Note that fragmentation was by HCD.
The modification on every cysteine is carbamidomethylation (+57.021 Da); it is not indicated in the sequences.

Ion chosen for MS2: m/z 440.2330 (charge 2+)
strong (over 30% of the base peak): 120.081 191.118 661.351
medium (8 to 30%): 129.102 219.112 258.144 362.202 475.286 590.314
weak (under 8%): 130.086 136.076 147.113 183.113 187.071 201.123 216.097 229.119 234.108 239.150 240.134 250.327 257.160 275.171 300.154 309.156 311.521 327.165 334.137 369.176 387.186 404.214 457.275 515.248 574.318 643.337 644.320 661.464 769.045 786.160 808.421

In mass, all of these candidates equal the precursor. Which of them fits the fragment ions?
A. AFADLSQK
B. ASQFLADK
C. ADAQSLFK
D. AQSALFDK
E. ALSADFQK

Pick A, AFADLSQK. Ion types: b and y; matched: 8 for A, 2 for B, 3 for C, 2 for D and 3 for E.

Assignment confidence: confident, 99%
Labelled peaks:
120.081  Imm-F
129.102  y1-H2O
130.086  y1-NH3
147.113  y1
183.113  int(LS-H2O)
187.071  int(AD)
191.118  a2
201.123  int(LS)
216.097  int(SQ)
219.112  b2
229.119  int(DL)
257.160  y2-H2O
258.144  y2-NH3
275.171  y2
300.154  int(ADL)
334.137  int(FAD)
362.202  y3
387.186  int(ADLS)
457.275  y4-H2O
475.286  y4
590.314  y5
643.337  y6-H2O
644.320  y6-NH3
661.351  y6
808.421  y7